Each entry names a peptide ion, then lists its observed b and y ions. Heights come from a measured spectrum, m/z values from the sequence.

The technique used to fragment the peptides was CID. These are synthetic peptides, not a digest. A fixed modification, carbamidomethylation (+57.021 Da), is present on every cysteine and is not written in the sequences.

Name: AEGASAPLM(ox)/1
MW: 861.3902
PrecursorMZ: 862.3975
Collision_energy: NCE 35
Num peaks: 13
258.108 1 b3
279.137 2 y2
329.146 1 b4
376.190 100 y3
416.178 1 b5
447.227 10 y4
487.215 4 b6
534.259 4 y5
584.267 1 b7
605.296 1 y6
662.318 7 y7
697.352 10 b8
791.360 1 y8

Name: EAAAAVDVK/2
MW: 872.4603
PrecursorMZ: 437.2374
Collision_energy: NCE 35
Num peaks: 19
147.113 9 y1
201.087 9 b2
230.642 2 y4²⁺
246.181 7 y2
266.160 1 y5²⁺
272.124 3 b3
337.198 18 y7²⁺
343.161 9 b4
361.208 100 y3
372.716 5 y8²⁺
414.198 7 b5
460.277 73 y4
513.267 2 b6
531.314 93 y5
602.351 16 y6
628.294 5 b7
673.388 9 y7
727.362 2 b8
744.425 1 y8

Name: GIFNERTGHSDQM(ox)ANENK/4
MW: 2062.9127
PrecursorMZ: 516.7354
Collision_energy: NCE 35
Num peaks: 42
171.113 41 b2
195.603 1 y3²⁺
252.624 2 y4²⁺
261.156 8 y2
288.143 4 y5²⁺
318.181 5 b3
338.170 1 b9³⁺
359.188 1 b6²⁺
361.661 12 y6²⁺
390.198 8 y3
405.523 2 b11³⁺
409.711 2 b7²⁺
425.690 12 y7²⁺
432.224 2 b4
448.209 18 b12³⁺
449.858 1 y12³⁺
483.203 3 y8²⁺
497.221 100 b13³⁺
501.892 9 y13³⁺
504.241 62 y4
520.900 1 b14³⁺
544.906 10 y14³⁺
550.268 1 b10²⁺
558.914 17 b15³⁺
561.267 3 b5
575.278 47 y5
582.920 57 y15³⁺
601.929 15 b16³⁺
607.781 23 b11²⁺
669.638 2 y17³⁺
671.810 66 b12²⁺
674.283 9 y12²⁺
717.368 1 b6
722.314 6 y6
745.328 38 b13²⁺
780.847 9 b14²⁺
816.855 1 y14²⁺
818.416 3 b7
850.372 2 y7
875.437 2 b8
965.399 1 y8
1052.431 1 y9

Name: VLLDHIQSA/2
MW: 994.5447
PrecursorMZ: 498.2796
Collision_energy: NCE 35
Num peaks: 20
177.087 25 y2
213.160 19 b2
278.148 1 y5²⁺
305.146 5 y3
326.244 3 b3
346.211 2 b6²⁺
392.203 10 y7²⁺
410.240 16 b7²⁺
418.230 5 y4
441.271 15 b4
448.745 14 y8²⁺
453.756 100 b8²⁺
555.289 9 y5
578.330 2 b5
670.315 8 y6
691.414 16 b6
783.400 46 y7
819.472 72 b7
896.484 3 y8
906.504 3 b8

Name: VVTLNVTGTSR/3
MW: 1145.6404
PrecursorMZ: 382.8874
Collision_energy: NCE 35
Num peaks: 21
175.119 11 y1
182.103 1 y3²⁺
199.144 84 b2
210.614 3 y4²⁺
261.138 40 y5²⁺
262.151 4 y2
300.192 20 b3
363.199 17 y3
367.693 10 y7²⁺
413.276 6 b4
420.220 100 y4
424.235 3 y8²⁺
474.759 64 y9²⁺
521.268 44 y5
524.293 4 y10²⁺
527.319 70 b5
620.336 2 y6
626.387 47 b6
727.435 1 b7
734.379 3 y7
885.504 1 b9

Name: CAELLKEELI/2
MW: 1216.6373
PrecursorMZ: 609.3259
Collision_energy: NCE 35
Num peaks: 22
232.075 9 b2
245.186 12 y2
316.187 1 y5²⁺
358.194 1 b6²⁺
361.118 23 b3
374.229 4 y3
429.271 2 y7²⁺
474.202 24 b4
487.237 34 b8²⁺
493.792 7 y8²⁺
503.271 12 y4
543.779 100 b9²⁺
587.286 70 b5
631.366 36 y5
715.381 7 b6
744.450 31 y6
844.423 7 b7
857.534 20 y7
973.466 51 b8
986.577 19 y8
1057.614 1 y9
1086.550 47 b9

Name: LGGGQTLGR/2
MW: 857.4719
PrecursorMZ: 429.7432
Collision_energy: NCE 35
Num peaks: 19
171.113 31 b2
175.119 4 y1
228.134 9 b3
232.140 43 y2
285.156 7 b4
287.669 2 y5²⁺
316.180 1 y6²⁺
344.690 7 y7²⁺
345.224 34 y3
373.201 15 y8²⁺
413.214 21 b5
446.272 75 y4
514.262 6 b6
574.331 22 y5
627.346 9 b7
631.352 19 y6
684.367 2 b8
688.374 100 y7
745.395 88 y8

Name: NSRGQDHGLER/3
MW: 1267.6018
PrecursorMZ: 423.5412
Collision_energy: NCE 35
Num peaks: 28
175.119 13 y1
202.082 2 b2
208.106 1 b4²⁺
209.126 2 y3²⁺
237.637 1 y4²⁺
272.135 2 b5²⁺
304.162 9 y2
306.167 48 y5²⁺
329.649 3 b6²⁺
358.183 3 b3
363.680 7 y6²⁺
398.178 49 b7²⁺
415.205 11 b4
426.689 3 b8²⁺
427.709 1 y7²⁺
456.220 6 y8²⁺
474.267 100 y4
483.231 10 b9²⁺
534.271 11 y9²⁺
543.263 9 b5
547.752 26 b10²⁺
577.787 15 y10²⁺
611.326 6 y5
658.290 35 b6
726.353 3 y6
795.349 1 b7
852.371 1 b8
911.433 1 y8

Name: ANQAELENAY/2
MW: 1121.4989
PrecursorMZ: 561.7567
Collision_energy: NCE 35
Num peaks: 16
182.081 9 y1
186.087 2 b2
253.118 2 y2
314.146 2 b3
367.161 17 y3
385.183 8 b4
496.204 70 y4
514.226 81 b5
609.288 100 y5
627.310 65 b6
738.330 8 y6
756.352 28 b7
809.368 3 y7
870.395 6 b8
937.426 1 y8
941.432 33 b9

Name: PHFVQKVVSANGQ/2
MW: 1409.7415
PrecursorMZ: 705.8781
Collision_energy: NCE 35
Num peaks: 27
235.119 18 b2
318.141 5 y3
369.208 1 b6²⁺
382.187 9 b3
389.178 3 y4
468.277 2 b8²⁺
476.210 25 y5
481.256 11 b4
515.288 3 y10²⁺
547.311 12 b10²⁺
575.278 26 y6
604.333 20 b11²⁺
609.314 19 b5
632.844 100 b12²⁺
657.352 25 y12²⁺
674.347 60 y7
737.409 13 b6
802.442 8 y8
836.478 16 b7
930.500 14 y9
935.546 64 b8
1022.578 12 b9
1029.569 14 y10
1093.615 17 b10
1176.637 26 y11
1207.658 2 b11
1264.680 16 b12

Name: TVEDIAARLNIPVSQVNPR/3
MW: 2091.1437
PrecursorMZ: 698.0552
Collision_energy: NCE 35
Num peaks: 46
201.123 1 b2
243.145 1 y4²⁺
272.172 4 y2
307.174 1 y5²⁺
330.166 1 b3
350.690 1 y6²⁺
386.215 9 y3
400.225 1 y7²⁺
428.730 2 b8²⁺
445.193 2 b4
448.751 72 y8²⁺
485.272 12 b9²⁺
485.283 12 y4
505.293 9 y9²⁺
558.277 3 b5
562.315 1 y10²⁺
598.835 63 b11²⁺
613.342 5 y5
618.857 3 y11²⁺
629.314 3 b6
647.362 5 b12²⁺
700.351 4 b7
700.374 4 y6
732.426 13 y13²⁺
740.412 4 b14²⁺
767.944 24 y14²⁺
799.442 6 y7
804.441 7 b15²⁺
824.486 5 y15²⁺
853.975 17 b16²⁺
856.452 5 b8
882.000 10 y16²⁺
896.495 100 y8
910.997 13 b17²⁺
946.521 47 y17²⁺
959.523 1 b18²⁺
969.536 4 b9
996.055 1 y18²⁺
1009.579 4 y9
1083.579 14 b10
1123.622 1 y10
1196.663 41 b11
1236.706 1 y11
1392.785 1 b13
1392.807 1 y12
1479.817 1 b14

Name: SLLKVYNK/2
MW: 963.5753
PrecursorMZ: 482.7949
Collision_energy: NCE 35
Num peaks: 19
147.113 4 y1
201.123 45 b2
261.156 13 y2
262.147 1 y4²⁺
271.189 1 b5²⁺
314.207 14 b3
326.195 3 y5²⁺
382.737 100 y6²⁺
409.742 1 b7²⁺
424.219 32 y3
439.279 15 y7²⁺
442.302 8 b4
523.287 76 y4
541.371 22 b5
651.382 82 y5
704.434 18 b6
764.466 100 y6
818.477 21 b7
877.551 1 y7

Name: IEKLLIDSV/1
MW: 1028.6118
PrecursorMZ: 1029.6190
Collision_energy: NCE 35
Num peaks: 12
320.145 1 y3
371.229 7 b3
433.229 1 y4
484.313 23 b4
546.313 2 y5
597.397 48 b5
659.397 6 y6
710.481 100 b6
787.492 28 y7
825.508 69 b7
912.540 51 b8
916.535 2 y8